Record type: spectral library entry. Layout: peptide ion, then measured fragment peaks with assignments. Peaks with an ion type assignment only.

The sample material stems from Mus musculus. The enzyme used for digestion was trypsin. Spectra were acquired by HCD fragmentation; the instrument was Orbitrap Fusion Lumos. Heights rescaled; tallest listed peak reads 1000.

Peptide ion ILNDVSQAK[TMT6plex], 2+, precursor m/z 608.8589
• m/z 187.108 intensiteit 27 int VS
• m/z 199.180 intensiteit 269 a2
• m/z 202.082 intensiteit 37 int ND-CO
• m/z 216.098 intensiteit 21 int SQ
• m/z 227.175 intensiteit 172 b2
• m/z 228.134 intensiteit 52 int LN
• m/z 230.077 intensiteit 177 int ND
• m/z 230.170 intensiteit 121 intact tag
• m/z 329.146 intensiteit 131 int NDV
• m/z 341.218 intensiteit 36 b3
• m/z 343.161 intensiteit 194 int LND
• m/z 376.276 intensiteit 283 y1
• m/z 442.230 intensiteit 32 int LNDV
• m/z 447.313 intensiteit 394 y2
• m/z 456.245 intensiteit 88 b4
• m/z 557.361 intensiteit 19 y3-H2O
• m/z 558.345 intensiteit 83 y3-NH3
• m/z 575.371 intensiteit 216 y3
• m/z 644.393 intensiteit 39 y4-H2O
• m/z 645.377 intensiteit 55 y4-NH3
• m/z 662.403 intensiteit 1000 y4
• m/z 761.472 intensiteit 211 y5
• m/z 876.498 intensiteit 133 y6
• m/z 973.514 intensiteit 42 y7-NH3
• m/z 990.540 intensiteit 175 y7
• m/z 1103.625 intensiteit 21 y8
Reliability: firm

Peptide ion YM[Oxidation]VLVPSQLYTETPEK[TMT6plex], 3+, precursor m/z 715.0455
• m/z 136.076 intensiteit 302 Imm-Y
• m/z 230.170 intensiteit 203 intact tag
• m/z 231.097 intensiteit 70 int TE
• m/z 247.108 intensiteit 70 b2-CH4SO
• m/z 295.140 intensiteit 150 int PSQ-H2O
• m/z 301.689 intensiteit 158 y3++
• m/z 311.106 intensiteit 326 b2
• m/z 313.151 intensiteit 195 int PSQ
• m/z 360.194 intensiteit 93 int M[Oxidation]VL
• m/z 376.276 intensiteit 424 y1
• m/z 410.174 intensiteit 351 b3
• m/z 426.235 intensiteit 109 int PSQL
• m/z 495.264 intensiteit 53 a4
• m/z 505.318 intensiteit 217 y2
• m/z 523.258 intensiteit 175 b4
• m/z 558.329 intensiteit 46 b5-CH4SO
• m/z 594.332 intensiteit 53 a5
• m/z 602.371 intensiteit 1000 y3
• m/z 622.326 intensiteit 178 b5
• m/z 703.418 intensiteit 264 y4
• m/z 814.450 intensiteit 59 y5-H2O
• m/z 832.460 intensiteit 100 y5
• m/z 915.497 intensiteit 48 y6-H2O
• m/z 933.508 intensiteit 150 y6
• m/z 1078.559 intensiteit 50 y7-H2O
• m/z 1079.563 intensiteit 56 y7-H2O 13C
• m/z 1096.570 intensiteit 64 y7
Reliability: firm